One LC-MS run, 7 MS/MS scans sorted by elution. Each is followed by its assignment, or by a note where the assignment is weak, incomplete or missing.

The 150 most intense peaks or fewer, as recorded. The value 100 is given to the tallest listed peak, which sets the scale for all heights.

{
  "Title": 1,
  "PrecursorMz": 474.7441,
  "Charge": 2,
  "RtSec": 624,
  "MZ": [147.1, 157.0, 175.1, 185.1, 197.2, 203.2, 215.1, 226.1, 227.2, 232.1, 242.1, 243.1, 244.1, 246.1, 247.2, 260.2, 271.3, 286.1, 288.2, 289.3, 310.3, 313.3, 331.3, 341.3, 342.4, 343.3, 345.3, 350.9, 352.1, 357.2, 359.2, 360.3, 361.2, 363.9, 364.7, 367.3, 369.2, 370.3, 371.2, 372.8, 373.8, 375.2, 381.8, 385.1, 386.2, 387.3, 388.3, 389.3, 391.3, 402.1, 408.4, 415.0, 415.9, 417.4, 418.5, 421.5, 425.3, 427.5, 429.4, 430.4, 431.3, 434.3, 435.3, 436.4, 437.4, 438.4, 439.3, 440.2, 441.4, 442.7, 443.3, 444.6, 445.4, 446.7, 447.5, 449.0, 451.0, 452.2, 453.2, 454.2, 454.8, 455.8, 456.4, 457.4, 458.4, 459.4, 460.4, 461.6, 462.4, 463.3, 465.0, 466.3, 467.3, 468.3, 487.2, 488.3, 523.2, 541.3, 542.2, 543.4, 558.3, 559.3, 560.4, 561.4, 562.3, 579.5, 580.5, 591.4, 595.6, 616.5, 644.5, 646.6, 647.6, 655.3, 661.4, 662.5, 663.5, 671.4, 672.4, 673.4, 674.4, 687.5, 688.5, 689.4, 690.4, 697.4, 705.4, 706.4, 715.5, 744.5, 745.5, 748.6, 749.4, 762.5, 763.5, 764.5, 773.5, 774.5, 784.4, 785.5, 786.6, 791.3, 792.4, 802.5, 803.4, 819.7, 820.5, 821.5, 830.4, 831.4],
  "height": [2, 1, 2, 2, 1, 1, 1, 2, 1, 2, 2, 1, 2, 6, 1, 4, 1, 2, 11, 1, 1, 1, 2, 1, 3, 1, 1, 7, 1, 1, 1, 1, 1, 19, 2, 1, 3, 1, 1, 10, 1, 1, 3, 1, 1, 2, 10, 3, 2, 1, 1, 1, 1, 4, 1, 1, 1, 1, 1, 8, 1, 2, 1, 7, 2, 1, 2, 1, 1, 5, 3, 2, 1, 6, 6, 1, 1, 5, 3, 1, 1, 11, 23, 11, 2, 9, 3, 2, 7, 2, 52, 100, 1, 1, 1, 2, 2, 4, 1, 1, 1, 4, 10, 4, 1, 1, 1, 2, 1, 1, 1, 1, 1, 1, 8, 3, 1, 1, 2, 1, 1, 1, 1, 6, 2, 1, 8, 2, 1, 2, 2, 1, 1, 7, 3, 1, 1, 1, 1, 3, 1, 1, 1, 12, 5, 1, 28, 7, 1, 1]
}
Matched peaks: 147.1 (y1), 260.2 (y2), 462.4 (y4), 705.4 (y6), 820.5 (y7), 689.4 (b6), 802.5 (b7), 541.3 (b5-NH3), 672.4 (b6-NH3), 785.5 (b7-NH3), 463.3 (y4 iso1), 542.2 (b5-NH3 iso1), 673.4 (b6-NH3 iso1), 690.4 (b6 iso1), 706.4 (y6 iso1), 786.6 (b7-NH3 iso1), 821.5 (y7 iso1)
Best match: KDNEAMLK
Confidence: 0.98
Other candidates: -

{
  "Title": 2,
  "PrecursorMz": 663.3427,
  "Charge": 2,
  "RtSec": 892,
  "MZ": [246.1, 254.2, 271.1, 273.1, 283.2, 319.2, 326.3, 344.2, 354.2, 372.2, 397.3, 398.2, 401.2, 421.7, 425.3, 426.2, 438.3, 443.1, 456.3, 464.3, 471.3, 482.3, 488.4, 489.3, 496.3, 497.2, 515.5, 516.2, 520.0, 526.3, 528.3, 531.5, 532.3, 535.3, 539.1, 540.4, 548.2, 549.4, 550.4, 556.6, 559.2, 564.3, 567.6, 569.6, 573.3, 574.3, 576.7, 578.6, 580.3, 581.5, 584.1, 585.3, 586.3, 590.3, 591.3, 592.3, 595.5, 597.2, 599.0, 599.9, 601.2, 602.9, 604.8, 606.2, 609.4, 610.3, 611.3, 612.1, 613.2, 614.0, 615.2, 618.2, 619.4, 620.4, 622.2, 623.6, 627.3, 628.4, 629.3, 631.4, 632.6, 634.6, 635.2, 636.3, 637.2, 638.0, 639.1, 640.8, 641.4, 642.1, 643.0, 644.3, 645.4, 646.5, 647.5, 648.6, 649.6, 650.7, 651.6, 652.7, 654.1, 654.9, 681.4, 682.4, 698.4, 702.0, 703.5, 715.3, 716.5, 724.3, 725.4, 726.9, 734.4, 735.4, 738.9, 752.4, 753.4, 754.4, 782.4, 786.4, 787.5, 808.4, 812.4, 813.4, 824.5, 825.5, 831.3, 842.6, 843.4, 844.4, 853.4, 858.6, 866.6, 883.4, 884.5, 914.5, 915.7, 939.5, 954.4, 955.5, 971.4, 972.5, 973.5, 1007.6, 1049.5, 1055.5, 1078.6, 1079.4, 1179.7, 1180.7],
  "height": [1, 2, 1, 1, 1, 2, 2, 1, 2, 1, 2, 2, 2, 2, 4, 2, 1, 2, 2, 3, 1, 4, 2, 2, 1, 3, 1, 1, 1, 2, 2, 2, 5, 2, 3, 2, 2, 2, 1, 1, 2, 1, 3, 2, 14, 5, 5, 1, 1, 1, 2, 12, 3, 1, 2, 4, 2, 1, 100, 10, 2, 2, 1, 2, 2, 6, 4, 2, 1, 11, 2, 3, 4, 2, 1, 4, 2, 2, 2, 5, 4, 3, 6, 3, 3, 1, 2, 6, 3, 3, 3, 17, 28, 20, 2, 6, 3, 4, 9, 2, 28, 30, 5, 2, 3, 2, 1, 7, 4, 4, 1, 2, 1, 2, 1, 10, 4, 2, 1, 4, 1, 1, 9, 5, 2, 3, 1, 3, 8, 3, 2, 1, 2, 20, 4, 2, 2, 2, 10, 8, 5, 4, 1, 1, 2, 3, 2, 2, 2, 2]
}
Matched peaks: none made
Best match: unknown

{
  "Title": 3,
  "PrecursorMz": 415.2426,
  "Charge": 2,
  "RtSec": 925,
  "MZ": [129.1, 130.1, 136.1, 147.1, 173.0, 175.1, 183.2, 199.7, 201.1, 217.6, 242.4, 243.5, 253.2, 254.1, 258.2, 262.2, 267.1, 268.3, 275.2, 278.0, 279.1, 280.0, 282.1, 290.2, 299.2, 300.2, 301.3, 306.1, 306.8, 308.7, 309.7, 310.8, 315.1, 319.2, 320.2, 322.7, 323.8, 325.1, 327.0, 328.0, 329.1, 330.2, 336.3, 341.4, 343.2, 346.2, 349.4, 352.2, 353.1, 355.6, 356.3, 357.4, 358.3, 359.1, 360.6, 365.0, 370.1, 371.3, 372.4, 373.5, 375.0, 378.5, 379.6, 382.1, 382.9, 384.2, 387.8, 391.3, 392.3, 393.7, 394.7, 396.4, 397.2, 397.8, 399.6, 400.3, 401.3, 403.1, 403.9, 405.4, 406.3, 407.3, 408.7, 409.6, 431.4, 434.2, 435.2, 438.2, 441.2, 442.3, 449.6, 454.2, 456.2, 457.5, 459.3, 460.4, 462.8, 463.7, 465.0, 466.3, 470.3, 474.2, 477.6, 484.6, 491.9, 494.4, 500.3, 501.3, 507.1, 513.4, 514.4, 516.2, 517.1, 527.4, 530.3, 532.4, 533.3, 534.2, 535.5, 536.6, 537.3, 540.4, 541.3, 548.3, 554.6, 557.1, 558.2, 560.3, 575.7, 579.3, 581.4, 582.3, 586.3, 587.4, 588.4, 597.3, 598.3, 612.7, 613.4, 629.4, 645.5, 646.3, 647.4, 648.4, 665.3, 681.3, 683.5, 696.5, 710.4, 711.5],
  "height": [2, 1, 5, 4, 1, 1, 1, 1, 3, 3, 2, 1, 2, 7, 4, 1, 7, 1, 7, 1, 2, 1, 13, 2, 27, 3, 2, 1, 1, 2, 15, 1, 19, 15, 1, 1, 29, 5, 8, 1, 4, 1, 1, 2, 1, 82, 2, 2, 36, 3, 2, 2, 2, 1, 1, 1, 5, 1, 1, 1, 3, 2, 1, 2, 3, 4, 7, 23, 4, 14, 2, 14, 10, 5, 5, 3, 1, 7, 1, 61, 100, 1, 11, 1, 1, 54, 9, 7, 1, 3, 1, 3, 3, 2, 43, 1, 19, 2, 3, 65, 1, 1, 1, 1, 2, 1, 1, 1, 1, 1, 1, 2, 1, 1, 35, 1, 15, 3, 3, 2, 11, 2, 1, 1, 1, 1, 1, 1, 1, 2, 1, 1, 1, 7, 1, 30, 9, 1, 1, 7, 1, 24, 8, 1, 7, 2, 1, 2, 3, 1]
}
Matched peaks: 147.1 (y1), 275.2 (y2), 346.2 (y3), 459.3 (y4), 530.3 (y5), 629.4 (y6), 315.1 (y6^2+), 201.1 (b2), 129.1 (y1-H2O), 258.2 (y2-NH3), 329.1 (y3-NH3), 282.1 (b3-H2O), 353.1 (b4-H2O), 466.3 (b5-H2O), 537.3 (b6-H2O), 665.3 (b7-H2O), 406.3 (p-H2O^2+), 460.4 (y4 iso1)
Best match: EAVALAQK
Confidence: 0.95
Other candidates: -

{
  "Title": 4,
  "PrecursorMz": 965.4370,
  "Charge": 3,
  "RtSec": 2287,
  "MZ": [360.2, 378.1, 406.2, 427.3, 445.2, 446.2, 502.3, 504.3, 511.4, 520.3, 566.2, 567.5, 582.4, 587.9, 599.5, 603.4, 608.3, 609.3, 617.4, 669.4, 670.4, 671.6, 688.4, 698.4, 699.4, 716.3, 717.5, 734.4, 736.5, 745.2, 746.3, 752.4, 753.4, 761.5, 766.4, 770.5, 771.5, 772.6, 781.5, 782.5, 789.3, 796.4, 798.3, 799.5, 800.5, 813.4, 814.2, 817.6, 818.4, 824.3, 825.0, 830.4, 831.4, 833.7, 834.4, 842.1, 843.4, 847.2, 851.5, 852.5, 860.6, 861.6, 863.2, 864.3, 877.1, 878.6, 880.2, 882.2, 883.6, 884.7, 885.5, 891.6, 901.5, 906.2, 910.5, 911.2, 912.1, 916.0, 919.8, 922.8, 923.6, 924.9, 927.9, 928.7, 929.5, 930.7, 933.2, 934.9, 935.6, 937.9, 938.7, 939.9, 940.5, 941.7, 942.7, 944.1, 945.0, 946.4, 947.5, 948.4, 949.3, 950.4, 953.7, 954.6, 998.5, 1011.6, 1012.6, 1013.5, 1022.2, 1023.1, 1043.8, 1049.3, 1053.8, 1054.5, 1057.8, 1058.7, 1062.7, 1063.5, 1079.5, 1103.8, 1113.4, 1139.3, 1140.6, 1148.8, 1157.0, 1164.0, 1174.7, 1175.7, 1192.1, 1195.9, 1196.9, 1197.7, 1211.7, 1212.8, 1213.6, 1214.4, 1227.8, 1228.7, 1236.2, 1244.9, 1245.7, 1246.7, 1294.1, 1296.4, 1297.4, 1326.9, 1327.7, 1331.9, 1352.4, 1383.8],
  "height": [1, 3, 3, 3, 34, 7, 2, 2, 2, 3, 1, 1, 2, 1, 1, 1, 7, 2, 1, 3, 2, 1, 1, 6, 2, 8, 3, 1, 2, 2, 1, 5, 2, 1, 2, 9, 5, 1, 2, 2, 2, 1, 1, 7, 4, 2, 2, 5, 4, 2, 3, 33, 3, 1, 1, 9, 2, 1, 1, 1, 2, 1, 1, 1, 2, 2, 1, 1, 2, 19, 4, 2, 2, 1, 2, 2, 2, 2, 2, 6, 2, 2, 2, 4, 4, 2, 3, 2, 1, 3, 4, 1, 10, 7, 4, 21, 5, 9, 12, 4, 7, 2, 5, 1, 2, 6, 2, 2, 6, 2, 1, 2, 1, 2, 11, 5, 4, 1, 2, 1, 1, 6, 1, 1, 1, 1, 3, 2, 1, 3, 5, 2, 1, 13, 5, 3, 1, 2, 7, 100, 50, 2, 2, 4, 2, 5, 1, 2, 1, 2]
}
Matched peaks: none made
Best match: no confident match

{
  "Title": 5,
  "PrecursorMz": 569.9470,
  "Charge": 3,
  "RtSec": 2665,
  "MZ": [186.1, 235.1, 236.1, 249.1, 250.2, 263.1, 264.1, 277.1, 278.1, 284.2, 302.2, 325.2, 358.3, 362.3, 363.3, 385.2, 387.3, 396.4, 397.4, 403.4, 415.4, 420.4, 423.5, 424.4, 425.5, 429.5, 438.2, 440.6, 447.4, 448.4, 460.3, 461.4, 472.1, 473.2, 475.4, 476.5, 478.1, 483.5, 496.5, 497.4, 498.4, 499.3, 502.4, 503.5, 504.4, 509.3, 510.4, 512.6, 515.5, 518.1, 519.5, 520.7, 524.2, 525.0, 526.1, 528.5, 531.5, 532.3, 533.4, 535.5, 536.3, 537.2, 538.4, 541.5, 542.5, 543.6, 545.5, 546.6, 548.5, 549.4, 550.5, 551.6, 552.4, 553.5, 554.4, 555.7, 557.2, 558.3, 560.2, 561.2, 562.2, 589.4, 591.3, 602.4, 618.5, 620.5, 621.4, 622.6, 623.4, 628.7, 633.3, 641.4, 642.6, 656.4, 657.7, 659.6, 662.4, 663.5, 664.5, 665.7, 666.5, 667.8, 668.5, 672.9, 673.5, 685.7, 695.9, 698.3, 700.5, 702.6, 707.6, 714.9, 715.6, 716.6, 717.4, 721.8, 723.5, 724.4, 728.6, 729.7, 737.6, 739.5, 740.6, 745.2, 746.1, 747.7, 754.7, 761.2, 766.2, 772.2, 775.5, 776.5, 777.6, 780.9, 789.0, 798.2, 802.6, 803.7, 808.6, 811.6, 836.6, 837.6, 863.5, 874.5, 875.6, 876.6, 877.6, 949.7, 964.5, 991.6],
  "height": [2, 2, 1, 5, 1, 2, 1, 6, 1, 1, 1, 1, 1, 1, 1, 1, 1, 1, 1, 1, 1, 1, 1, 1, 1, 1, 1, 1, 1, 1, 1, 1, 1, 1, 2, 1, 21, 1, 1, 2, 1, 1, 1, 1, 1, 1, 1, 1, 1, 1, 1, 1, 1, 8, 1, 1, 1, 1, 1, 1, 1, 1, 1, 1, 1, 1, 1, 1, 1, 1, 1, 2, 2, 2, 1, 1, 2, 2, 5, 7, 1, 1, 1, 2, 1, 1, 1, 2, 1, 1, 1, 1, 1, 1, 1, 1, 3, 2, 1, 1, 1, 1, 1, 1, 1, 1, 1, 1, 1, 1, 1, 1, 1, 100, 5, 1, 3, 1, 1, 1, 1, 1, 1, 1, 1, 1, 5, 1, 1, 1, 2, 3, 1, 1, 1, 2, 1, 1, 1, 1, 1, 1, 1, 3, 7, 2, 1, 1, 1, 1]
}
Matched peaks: 716.6 (y12^2+), 478.1 (y12^3+), 277.1 (b2), 717.4 (b6), 249.1 (a2)
Best match: FEPVEDKGSVFYYK
Confidence: 0.85
Other candidates: none of these [0.15]

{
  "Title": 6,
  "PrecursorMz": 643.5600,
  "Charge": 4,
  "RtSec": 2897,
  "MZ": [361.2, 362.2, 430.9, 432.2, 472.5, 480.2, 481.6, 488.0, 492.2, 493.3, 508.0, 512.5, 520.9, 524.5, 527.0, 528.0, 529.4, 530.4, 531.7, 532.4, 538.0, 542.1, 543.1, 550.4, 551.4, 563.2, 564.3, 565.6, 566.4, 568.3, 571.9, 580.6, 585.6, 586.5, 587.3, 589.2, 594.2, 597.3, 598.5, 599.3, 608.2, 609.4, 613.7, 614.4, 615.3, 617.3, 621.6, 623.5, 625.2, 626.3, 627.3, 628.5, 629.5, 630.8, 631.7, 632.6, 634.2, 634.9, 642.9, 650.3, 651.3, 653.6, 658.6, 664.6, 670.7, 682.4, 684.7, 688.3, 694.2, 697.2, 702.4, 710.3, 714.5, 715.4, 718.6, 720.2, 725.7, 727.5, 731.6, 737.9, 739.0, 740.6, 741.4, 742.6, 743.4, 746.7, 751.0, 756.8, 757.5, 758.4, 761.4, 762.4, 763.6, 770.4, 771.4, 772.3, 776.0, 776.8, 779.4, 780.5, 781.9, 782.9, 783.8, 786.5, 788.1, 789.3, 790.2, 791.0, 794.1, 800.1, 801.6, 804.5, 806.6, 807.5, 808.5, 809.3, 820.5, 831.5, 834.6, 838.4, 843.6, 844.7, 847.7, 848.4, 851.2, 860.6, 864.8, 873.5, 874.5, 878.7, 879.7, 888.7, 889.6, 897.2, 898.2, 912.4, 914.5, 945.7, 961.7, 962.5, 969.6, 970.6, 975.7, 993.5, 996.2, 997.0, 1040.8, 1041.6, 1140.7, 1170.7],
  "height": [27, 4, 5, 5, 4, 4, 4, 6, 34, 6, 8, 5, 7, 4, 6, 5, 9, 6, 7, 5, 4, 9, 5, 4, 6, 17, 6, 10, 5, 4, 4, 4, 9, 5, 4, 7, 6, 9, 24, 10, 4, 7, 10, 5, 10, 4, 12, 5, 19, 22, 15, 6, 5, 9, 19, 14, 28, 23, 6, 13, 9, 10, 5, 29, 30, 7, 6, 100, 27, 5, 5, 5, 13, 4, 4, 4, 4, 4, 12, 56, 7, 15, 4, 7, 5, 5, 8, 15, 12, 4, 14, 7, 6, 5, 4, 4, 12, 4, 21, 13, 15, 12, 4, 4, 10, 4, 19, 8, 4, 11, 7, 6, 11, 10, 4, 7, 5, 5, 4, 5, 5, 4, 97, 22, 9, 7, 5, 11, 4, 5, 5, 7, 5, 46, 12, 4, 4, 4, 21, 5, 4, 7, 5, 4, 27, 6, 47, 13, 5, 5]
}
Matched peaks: none made
Best match: none found

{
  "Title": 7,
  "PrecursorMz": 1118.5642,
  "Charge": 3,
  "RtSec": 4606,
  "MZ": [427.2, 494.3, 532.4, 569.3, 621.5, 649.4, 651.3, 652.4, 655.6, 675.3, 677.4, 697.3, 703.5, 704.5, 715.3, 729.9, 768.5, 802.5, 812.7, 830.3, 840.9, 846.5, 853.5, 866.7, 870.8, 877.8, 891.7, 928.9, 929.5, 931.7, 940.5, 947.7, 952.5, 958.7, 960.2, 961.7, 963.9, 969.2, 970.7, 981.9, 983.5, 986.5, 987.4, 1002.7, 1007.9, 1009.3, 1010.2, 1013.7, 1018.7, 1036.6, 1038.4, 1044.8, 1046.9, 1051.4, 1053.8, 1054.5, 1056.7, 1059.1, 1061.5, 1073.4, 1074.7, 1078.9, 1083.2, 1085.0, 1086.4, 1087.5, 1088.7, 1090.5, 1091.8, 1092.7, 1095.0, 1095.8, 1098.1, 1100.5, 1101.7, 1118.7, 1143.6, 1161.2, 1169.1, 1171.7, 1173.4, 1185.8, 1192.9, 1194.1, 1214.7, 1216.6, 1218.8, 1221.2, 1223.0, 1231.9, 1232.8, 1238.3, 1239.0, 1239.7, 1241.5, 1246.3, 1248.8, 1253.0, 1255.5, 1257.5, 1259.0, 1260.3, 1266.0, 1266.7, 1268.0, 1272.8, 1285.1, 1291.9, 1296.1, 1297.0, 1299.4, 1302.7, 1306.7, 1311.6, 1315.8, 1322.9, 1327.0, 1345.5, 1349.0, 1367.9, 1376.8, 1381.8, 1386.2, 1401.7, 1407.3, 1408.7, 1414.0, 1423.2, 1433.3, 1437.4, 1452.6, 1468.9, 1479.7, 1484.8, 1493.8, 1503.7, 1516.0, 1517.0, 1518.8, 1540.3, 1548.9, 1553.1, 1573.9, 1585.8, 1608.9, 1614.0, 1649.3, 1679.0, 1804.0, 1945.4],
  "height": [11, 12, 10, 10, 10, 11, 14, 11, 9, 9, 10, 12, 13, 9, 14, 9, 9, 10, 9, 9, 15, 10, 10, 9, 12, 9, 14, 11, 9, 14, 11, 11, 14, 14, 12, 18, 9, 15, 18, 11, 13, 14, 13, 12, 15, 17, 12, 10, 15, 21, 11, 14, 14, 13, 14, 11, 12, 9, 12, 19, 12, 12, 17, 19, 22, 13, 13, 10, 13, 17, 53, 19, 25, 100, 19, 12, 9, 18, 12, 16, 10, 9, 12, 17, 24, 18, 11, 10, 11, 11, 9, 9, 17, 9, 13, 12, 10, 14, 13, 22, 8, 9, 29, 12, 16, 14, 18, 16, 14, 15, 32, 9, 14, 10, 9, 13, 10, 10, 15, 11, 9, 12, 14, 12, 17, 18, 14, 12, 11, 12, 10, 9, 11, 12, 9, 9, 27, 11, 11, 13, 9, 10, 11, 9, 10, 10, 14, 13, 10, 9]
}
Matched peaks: none made
Best match: unidentified

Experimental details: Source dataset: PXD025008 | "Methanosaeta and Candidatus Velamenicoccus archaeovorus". Enzyme: trypsin. These are CID spectra acquired on LTQ Orbitrap Velos. Low-resolution MS/MS; allow 0.5 m/z on fragment masses.